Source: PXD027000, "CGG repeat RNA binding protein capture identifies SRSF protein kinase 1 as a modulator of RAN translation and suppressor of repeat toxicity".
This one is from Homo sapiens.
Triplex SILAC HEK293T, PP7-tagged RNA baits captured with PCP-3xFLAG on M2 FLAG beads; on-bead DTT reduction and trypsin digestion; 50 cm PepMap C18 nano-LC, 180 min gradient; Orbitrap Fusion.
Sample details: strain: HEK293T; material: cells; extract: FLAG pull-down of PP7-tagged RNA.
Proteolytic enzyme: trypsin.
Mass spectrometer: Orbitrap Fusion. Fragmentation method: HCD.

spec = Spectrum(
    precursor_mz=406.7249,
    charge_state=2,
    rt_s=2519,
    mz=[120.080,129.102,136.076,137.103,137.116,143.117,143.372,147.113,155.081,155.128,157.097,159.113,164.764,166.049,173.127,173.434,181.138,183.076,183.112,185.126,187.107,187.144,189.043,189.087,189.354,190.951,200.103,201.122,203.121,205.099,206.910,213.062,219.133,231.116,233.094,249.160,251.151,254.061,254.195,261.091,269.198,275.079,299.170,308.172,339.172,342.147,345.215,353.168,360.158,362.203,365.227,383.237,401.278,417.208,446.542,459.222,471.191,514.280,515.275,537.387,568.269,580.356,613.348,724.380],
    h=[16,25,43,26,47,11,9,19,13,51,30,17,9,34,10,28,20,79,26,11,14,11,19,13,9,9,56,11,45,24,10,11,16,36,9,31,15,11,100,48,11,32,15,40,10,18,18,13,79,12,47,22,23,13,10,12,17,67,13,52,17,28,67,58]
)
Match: AQVMEVK(+8.01)
Reliability: high
Modifications: a heavy SILAC label on K7 | Formula: C28[13C]6H61N7[15N]2O11S | Backbone bonds with an ion: 5 of 6 | Species: Homo sapiens | Measured neutral mass: 811.435 Da
Labelled peaks: y1 155.128; y2 254.195; y3 383.237; y4 514.280; y5 613.348; b2 200.103; b3 299.170; y1-H2O 137.116; y3-H2O 365.227; y6-NH3 724.380; y6-H2O 2+ 362.203; b2-NH3 183.076; VME-H2O internal 342.147; VME internal 360.158